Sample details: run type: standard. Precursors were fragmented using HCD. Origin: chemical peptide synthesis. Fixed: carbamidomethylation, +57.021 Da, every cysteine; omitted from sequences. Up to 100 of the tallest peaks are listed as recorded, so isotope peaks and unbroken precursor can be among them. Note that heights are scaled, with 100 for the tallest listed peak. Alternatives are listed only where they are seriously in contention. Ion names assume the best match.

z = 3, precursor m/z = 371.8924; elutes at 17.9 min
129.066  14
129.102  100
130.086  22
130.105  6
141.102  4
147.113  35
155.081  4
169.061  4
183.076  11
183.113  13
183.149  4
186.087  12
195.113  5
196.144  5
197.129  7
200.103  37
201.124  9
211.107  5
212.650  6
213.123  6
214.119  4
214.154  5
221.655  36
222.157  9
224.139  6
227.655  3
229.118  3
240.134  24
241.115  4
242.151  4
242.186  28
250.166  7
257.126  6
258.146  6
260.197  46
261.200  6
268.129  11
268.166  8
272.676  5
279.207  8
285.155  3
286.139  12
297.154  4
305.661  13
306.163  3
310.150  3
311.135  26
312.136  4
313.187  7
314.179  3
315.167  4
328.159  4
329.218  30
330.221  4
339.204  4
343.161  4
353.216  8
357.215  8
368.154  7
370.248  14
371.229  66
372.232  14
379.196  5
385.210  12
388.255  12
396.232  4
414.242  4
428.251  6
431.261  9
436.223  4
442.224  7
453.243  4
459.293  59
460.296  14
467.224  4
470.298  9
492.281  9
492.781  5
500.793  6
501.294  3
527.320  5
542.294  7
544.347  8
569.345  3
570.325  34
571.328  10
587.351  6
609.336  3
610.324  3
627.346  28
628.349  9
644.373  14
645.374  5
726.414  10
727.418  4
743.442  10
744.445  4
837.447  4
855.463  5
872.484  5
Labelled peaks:
129.102 y1-H2O
459.293 y4
260.197 y2
147.113 y1
570.325 y5-NH3
627.346 y6-NH3
242.186 b2
130.086 y1-NH3
370.248 y3-H2O
460.296 y4 isotope
644.373 y6
388.255 y3
286.139 int. EVG
268.129 int. EVG-H2O
743.442 y7
571.328 y5-NH3 isotope
726.414 b7
492.281 y9-NH3 2+
470.298 b4
628.349 y6-NH3 isotope
357.215 int. KEV
353.216 b3-H2O
313.187 int. AQL
130.105 y1-H2O isotope
257.126 int. GQA
500.793 y9 2+
587.351 y5
261.200 y2 isotope
855.463 y8-NH3
527.320 b5
645.374 y6 isotope
492.781 y9-NH3 2+ isotope
872.484 y8
339.204 int. KEV-H2O
727.418 b7 isotope
328.159 int. QAQ
837.447 b8-NH3
744.445 y7 isotope
314.179 y6-NH3 2+
501.294 y9 2+ isotope
285.155 int. VGQ
Likeliest peptide: LKEVGQAQLK [99%]
Chemical formula: C49H88N14O15
Precursor error: +0.0 ppm
Explained intensity: 52%
Precursor neutral mass: 1112.655 Da
Residues whose order the peaks leave open: none